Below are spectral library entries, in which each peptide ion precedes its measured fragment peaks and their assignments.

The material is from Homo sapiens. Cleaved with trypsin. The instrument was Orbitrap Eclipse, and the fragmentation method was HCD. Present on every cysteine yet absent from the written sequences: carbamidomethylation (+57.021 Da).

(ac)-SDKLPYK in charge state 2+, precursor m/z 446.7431
129.1015 (97%) <y1-H2O>
130.0486 (10%) <b1>
130.0855 (45%) <y1-NH3>
136.0751 (36%) <imm(Y)>
141.0654 (17%)
147.1122 (68%) <y1>
157.0600 (9%)
166.0609 (17%)
169.0602 (30%)
175.0710 (14%)
175.1187 (28%)
185.0551 (9%)
185.1643 (20%)
207.1240 (12%)
209.0941 (10%)
216.0981 (11%)
223.1555 (15%)
226.1182 (17%)
233.1284 (26%)
235.1191 (52%) <b4-NH3 2+>
244.1276 (15%)
244.1684 (12%)
251.1497 (13%)
261.1235 (18%)
284.0885 (15%)
284.1688 (11%)
310.1780 (32%) <y2>
353.1128 (12%)
355.1610 (13%) <b3-H2O>
359.0278 (11%)
360.0294 (24%)
361.0271 (20%)
363.7167 (69%)
370.1356 (14%)
371.1237 (15%)
373.1736 (16%) <b3>
375.2357 (18%)
382.2205 (14%) <y6 2+>
407.2296 (71%) <y3>
412.2449 (98%)
437.7385 (20%) <precursor-H2O 2+>
450.2375 (9%)
458.2730 (11%)
459.2465 (10%)
467.2678 (17%)
467.7624 (60%)
468.2538 (69%) <b4-H2O>
469.2497 (12%)
476.2851 (72%)
486.2579 (57%) <b4>
519.7882 (18%)
520.3086 (42%) <y4>
577.2967 (14%)
583.3106 (16%) <b5>
589.3685 (100%)
605.8173 (12%)
648.4071 (12%) <y5>
680.2742 (25%)
718.3785 (10%) <a6>
726.4286 (35%)
746.3810 (13%) <b6>
763.4284 (19%) <y6>
764.4169 (10%)
823.4814 (60%)
Conf.: 0.99